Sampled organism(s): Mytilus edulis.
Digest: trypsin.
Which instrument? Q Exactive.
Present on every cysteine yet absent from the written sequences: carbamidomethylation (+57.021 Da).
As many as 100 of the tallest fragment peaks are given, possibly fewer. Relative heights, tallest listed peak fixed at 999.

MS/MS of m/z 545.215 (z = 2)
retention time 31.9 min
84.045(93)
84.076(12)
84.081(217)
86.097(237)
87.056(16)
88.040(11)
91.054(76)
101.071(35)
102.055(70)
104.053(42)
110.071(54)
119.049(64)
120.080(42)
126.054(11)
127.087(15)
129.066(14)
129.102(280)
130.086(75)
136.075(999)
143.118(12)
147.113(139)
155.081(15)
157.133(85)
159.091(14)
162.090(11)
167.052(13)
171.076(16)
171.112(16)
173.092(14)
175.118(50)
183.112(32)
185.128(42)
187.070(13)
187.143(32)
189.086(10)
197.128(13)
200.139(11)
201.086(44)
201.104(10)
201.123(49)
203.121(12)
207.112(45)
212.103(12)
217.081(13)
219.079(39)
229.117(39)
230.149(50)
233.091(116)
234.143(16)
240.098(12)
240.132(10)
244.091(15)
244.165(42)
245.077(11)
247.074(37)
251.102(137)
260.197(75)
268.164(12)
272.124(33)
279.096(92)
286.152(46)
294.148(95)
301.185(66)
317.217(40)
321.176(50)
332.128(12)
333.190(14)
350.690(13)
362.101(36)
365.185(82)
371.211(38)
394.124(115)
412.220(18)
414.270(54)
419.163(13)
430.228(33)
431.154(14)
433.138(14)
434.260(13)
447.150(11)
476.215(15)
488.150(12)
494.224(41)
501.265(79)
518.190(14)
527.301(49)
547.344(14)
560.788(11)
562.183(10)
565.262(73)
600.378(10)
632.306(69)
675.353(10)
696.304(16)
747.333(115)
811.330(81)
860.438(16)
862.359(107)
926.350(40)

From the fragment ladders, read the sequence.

The uncharged mass of the precursor at m/z 545.215 (2+) is 1088.415 Da.

y ions: C-terminus first, starting mass water plus a proton (19.018):
y1 147.113: +128.095 = K
y2 294.148: +147.035 = M(+15.99)
y3 365.185: +71.037 = A
y4 494.224: +129.039 = E
y5 565.262: +71.038 = A
y6 696.304: +131.042 = M
y7 811.330: +115.026 = D
y8 926.350: +115.020 = D
Intact peptide (MH+) less the final y ion: 163.07 = Y

b-ion series, N-terminus onward, starting at 1.007 (a proton):
b2 279.096: +278.089 = a gap that fits D + Y, or M + M(+15.99) (order open)
b3 394.124: +115.028 = D

YDDMAEAM(ox)K, calculated mass 1088.415 Da, is the peptide that was matched.

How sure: firm
Peak assignments: 136.075 (Y immonium), 129.102 (y1-H2O), 84.081 (K-NH3 immonium), 147.113 (y1), 251.102 (a2), 394.124 (b3), 747.333 (y7-CH4SO), 862.359 (y8-CH4SO), 294.148 (y2), 84.045 (E-H2O immonium), 279.096 (b2), 365.185 (y3), 811.330 (y7), 501.265 (y5-CH4SO), 130.086 (y1-NH3), 565.262 (y5), 102.055 (E immonium), 632.306 (y6-CH4SO), 301.185 (y3-CH4SO), 230.149 (y2-CH4SO), 104.053 (M immonium), 494.224 (y4), 926.350 (y8), 362.101 (int(DDM)), 272.124 (int(AEA)), 430.228 (y4-CH4SO), 696.304 (y6), 476.215 (y4-H2O), 433.138 (int(DDMA)), 332.128 (int(MAE)), 447.150 (int(DMAE)), 88.040 (D immonium)